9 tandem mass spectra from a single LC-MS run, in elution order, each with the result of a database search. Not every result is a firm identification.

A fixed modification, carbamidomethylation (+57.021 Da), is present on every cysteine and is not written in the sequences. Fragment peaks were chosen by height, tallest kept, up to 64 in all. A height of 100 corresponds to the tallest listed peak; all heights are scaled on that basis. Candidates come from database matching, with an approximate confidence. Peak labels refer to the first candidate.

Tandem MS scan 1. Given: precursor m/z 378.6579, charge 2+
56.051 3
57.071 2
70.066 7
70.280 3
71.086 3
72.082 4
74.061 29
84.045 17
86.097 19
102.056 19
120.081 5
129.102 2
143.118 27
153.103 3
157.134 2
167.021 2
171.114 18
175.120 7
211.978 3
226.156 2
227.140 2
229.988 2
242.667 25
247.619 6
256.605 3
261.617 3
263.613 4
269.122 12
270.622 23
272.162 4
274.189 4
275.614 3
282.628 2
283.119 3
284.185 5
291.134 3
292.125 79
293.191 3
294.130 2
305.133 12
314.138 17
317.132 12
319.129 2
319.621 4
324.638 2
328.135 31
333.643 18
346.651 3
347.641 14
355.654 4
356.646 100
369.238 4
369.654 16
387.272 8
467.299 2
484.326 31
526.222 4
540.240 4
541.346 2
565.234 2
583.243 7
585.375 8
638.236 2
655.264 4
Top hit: no reliable match
Observed mass: 755.301 Da

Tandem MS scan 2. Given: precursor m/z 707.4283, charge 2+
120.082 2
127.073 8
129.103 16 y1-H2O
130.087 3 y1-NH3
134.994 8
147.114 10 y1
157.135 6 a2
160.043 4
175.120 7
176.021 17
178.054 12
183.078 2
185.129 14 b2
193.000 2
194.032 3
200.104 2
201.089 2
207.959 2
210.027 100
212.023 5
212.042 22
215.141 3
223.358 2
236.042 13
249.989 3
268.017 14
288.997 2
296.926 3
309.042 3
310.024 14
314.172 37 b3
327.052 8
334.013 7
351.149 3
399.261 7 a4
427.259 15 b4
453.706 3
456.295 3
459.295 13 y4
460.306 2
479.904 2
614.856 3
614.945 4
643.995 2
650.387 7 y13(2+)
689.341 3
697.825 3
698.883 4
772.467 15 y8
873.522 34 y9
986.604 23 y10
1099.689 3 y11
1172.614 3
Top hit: IAEILTGGAKPSKK as its M+1 isotope (99%)
Matched intensity: 40% | Observed mass: 1412.842 Da (M+1 peak)

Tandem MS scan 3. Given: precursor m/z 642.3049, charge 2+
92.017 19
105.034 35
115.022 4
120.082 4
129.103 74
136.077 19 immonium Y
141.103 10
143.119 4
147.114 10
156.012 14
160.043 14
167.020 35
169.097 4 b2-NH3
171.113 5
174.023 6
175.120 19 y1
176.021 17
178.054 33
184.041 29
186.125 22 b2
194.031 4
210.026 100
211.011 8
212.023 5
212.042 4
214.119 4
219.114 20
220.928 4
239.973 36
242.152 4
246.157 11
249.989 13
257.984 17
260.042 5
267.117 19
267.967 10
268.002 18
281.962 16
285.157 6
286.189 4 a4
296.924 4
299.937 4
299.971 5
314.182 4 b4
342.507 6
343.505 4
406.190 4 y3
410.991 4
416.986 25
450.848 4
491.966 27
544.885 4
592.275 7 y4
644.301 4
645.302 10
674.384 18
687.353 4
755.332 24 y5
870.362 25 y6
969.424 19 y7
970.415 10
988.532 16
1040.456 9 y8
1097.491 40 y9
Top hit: GKGAVDYWACR as its M+1 isotope (99%)
Matched intensity: 21% | Observed mass: 1282.595 Da (M+1 peak)

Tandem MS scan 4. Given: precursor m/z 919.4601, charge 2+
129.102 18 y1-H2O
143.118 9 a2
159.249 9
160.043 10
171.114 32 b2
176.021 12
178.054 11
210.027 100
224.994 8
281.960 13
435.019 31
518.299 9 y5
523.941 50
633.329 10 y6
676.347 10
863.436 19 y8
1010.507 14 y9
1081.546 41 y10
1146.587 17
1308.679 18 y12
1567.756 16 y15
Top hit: VAVGSDNLAFMVDADGKK as its M+1 isotope (90%)
Matched intensity: 41% | Observed mass: 1836.906 Da (M+1 peak)

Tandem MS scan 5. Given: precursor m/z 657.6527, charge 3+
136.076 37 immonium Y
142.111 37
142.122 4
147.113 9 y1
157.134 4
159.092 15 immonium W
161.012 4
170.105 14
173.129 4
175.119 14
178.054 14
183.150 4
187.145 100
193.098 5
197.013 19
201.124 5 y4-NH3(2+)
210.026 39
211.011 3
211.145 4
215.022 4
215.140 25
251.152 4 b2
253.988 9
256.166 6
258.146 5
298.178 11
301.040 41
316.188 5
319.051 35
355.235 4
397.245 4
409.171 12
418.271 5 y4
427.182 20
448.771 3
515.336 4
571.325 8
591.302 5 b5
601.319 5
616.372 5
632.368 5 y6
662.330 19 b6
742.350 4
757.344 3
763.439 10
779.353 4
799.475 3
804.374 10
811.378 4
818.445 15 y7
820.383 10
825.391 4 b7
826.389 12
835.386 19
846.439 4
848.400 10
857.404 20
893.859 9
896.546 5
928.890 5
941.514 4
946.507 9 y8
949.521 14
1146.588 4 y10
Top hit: HIPENAYAEQWDVTGLK (80%)
Observed mass: 1969.936 Da

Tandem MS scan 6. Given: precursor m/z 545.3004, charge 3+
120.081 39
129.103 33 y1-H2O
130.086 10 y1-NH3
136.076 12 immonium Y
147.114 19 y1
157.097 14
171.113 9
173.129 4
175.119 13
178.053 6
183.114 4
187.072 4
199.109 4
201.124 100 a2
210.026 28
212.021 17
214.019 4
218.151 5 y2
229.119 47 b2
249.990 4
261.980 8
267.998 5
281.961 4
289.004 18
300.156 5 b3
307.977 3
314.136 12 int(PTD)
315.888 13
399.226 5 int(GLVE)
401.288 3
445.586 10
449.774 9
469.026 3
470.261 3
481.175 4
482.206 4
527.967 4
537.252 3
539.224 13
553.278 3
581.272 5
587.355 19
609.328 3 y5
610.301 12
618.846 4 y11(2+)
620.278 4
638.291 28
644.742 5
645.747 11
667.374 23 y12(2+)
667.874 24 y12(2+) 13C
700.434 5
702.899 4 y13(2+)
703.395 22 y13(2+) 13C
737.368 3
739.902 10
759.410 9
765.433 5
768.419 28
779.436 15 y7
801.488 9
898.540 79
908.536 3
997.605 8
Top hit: DLAPTDLKGLVEYAK as its M+1 isotope (99%)
Matched intensity: 40% | Observed mass: 1632.879 Da (M+1 peak)

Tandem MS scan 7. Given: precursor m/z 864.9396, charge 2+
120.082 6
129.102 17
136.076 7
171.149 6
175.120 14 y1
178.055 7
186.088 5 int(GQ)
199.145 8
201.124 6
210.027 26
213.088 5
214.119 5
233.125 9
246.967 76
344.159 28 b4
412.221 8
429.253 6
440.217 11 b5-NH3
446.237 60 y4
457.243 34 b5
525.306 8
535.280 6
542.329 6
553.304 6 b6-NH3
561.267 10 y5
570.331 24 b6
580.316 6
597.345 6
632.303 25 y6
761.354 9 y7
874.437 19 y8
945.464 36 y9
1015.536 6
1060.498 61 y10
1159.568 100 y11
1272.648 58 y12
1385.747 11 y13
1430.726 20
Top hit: TGGQLIVDALEAN(+0.98)GVDR (99%)
Matched intensity: 67% | Observed mass: 1727.865 Da

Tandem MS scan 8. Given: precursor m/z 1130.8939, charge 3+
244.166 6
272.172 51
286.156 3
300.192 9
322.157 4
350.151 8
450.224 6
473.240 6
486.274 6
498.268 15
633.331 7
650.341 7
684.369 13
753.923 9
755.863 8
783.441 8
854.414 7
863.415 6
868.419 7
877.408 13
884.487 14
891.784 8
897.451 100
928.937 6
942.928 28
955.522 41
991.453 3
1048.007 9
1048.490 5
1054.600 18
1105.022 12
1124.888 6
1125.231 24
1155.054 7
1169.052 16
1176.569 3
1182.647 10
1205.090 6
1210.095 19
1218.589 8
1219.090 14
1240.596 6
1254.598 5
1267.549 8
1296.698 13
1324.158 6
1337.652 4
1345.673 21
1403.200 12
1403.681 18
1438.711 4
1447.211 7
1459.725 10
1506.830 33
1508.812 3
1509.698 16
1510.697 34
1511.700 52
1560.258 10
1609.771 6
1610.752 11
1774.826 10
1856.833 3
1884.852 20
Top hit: unknown
Observed mass: 3389.660 Da

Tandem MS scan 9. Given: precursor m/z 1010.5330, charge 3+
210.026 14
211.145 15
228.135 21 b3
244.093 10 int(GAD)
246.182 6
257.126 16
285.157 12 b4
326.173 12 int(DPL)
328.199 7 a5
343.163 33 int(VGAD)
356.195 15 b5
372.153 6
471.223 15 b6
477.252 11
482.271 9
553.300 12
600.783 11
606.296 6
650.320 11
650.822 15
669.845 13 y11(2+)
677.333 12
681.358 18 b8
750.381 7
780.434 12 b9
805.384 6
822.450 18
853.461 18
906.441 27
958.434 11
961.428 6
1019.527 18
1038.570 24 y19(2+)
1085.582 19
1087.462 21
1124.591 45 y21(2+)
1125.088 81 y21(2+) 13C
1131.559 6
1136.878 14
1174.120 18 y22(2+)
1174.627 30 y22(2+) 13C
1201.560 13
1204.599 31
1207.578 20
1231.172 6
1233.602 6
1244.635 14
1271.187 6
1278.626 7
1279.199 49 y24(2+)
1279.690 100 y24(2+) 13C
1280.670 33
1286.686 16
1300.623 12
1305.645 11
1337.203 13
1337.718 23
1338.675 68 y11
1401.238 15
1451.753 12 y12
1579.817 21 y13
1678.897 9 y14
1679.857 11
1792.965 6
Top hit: GAVGADPLVGDGAGVLVQIPDSFFREELAK as its M+2 isotope (90%)
Matched intensity: 53% | Observed mass: 3028.577 Da (M+2 peak)

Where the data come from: The protease used was trypsin. Analysis was carried out on Q Exactive.